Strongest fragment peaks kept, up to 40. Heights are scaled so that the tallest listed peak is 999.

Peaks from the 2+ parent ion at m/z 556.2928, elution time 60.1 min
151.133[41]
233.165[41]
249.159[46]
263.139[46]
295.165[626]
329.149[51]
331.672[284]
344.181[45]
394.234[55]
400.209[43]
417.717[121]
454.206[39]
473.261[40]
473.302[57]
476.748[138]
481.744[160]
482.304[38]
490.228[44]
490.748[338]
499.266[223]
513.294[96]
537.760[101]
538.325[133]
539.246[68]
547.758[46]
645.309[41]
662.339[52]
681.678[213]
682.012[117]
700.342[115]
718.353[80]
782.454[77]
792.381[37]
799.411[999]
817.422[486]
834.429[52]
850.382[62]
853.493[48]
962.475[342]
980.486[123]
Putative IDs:
1. EEGRVFVYI (99%)
Precursor mass error: +0.1 ppm; Protein match: Integrin alpha-4 (ITGA4, P13612); Protein positions: 335-343; Residues the ladder does not order: G3-F6
Explained peaks:
b7-H2O 799.411
y2 295.165
b7 817.422
b8-H2O 962.475
b8^2 490.748
b8-H2O^2 481.744
b8 980.486
b6-H2O 700.342
b6 718.353
y3 394.234
y7 853.493
VY internal 263.139
b7-H2O^2 400.209
b4-H2O 454.206

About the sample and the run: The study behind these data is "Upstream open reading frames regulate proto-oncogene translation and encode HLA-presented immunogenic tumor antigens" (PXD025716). organism=Homo sapiens. Sample details: material: CD34-enriched hematopoietic progenitor cells from mobilized blood; clinical group: benign (no hematological malignancy); extract: HLA class I peptides (W6/32 immunoaffinity); method: nano-LC-MS/MS, Orbitrap Fusion Lumos, CID, positive. No protease step here; the peptides were measured undigested. The data were collected using CID fragmentation.